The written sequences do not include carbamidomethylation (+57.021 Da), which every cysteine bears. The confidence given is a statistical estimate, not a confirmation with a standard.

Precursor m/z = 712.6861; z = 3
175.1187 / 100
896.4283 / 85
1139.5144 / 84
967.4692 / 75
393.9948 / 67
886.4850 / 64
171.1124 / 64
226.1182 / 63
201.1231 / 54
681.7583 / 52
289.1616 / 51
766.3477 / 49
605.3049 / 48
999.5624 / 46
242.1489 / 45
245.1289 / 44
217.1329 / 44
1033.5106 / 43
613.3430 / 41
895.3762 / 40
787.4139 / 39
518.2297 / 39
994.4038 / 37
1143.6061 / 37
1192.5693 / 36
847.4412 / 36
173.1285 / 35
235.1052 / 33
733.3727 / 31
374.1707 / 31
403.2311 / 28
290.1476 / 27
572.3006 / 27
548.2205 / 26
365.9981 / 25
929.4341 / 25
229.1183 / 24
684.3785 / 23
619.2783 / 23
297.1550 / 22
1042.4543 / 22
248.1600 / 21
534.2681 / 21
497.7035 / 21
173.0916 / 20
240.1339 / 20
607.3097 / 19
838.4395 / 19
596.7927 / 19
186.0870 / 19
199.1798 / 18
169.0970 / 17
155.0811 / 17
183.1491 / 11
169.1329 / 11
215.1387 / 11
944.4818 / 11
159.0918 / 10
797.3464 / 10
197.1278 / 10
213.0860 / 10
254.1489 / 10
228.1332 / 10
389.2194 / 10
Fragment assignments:
175.1187: y1+ +R
290.1476: y2+ +D
403.2311: y3+ +L
534.2681: y4+ +M
605.3049: y5+ +A
733.3727: y6+ +Q
896.4283: y7+ +Y
967.4692: y8+ +A
1192.5693: y10+ +PQ
596.7927: y10++
171.1124: b2+ +VA
242.1489: b3+ +A
389.2194: b4+ +F
944.4818: b9+
613.3430: b6-NH3+
297.1550: int. PQA
ID: VAAFLQEANPQAYQAMLDR
Assignment confidence: 0.99
Mods: none
Mass error: -4.9 ppm
Intensity explained: 31%
Cleavages seen: 12 of 18
Protein match: CobN (SPO2863, Q5LPI5)
Protein positions: 1054-1072

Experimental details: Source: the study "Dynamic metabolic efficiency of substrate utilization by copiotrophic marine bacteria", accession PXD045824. Species in the dataset: Alteromonas macleodii and Ruegeria pomeroyi DSS-3. Conditions of this sample: strain: DSS-3; material: cells; medium: acetate. Protease for the digest: trypsin. The instrument was Orbitrap Fusion.